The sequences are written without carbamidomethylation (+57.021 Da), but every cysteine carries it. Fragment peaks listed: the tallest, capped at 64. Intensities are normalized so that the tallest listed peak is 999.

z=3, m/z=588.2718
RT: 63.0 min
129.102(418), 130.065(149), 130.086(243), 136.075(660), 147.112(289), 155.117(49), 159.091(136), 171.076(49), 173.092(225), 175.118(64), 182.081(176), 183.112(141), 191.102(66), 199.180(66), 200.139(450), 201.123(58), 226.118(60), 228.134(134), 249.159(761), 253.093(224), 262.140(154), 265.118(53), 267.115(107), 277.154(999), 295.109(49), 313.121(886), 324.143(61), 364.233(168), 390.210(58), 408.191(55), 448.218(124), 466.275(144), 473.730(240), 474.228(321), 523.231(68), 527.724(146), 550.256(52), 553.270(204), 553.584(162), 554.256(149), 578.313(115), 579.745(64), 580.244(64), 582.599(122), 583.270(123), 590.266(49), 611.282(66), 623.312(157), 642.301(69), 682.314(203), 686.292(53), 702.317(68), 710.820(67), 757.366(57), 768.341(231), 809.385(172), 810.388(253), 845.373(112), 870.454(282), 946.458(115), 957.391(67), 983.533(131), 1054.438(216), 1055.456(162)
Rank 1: NLDHTKPCWYWDK - confident
Chemical formula: C81H111N21O22S
Theoretical neutral mass: 1761.7933 Da
Precursor error: +0.1 ppm
Intensity explained: 32%
Protein match: Cyclin-K (CCNK, O75909)
Organism: Homo sapiens
Precursor neutral mass: 1761.794 Da
Fragment ions: 129.102: y1-18 | 130.086: y1-17 | 136.075: imm. Y | 147.112: y1 | 159.091: imm. W | 200.139: a2 | 228.134: b2 | 262.140: y2 | 448.218: y3 | 527.724: y7(2+) | 550.256: y12(3+) | 582.599: parent-17(3+) | 611.282: y4 | 642.301: y9(2+) | 702.317: y10-17(2+) | 710.820: y10(2+) | 768.341: y11(2+) | 957.391: y6 | 1054.438: y7

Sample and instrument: Species sampled: Homo sapiens. Conditions of this sample: strain: K562; treatment: none (nuclear proteome); extract: nuclear extract, FASP digest; method: label-free, SAX fractionation; fraction: SAX pH 5. Fragmented by HCD.